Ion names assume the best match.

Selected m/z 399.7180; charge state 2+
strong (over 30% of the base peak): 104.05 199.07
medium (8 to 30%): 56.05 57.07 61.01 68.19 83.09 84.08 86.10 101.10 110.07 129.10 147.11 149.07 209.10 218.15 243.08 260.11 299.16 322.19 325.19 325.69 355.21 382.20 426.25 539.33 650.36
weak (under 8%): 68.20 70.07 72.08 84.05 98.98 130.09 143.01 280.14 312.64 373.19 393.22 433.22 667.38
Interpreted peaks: imm(Q-NH3) = 84.05, imm(K-NH3) = 84.08, imm(L/I) = 86.10, imm(M) = 104.05, imm(H) = 110.07, y1-H2O+ = 129.10, y1-NH3+ = 130.09, y1+ = 147.11, AH internal = 209.10, y2+ = 218.15, b2-NH3+ = 243.08, b2+ = 260.11, AHA internal = 280.14, IAH internal = 322.19, y6-NH3++ = 325.69, y3+ = 355.21, b3+ = 373.19, IAHA internal = 393.22, y4+ = 426.25, y5+ = 539.33, y6-NH3+ = 650.36, y6+ = 667.38
Proposed sequence: MQIAHAK (near certain, 99%)
Modifications: none; Molecular formula: C34H59N11O9S; Calculated mass: 797.4218 Da; Error: -0.4 ppm; Explained intensity: 60%; Backbone bonds with an ion: 6 of 6; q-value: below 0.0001; Protein match: Ribonuclease J 2 (rnj2, Q99UJ7); Position in protein: 397-403; Taxon: Staphylococcus aureus; Neutral mass: 797.421 Da

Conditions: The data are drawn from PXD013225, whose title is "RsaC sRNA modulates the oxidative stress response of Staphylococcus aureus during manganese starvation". The sample under study is from Staphylococcus aureus. The sample: material: cytoplasmic proteins; method: label-free nanoLC-MS/MS. Cleavage enzyme: trypsin.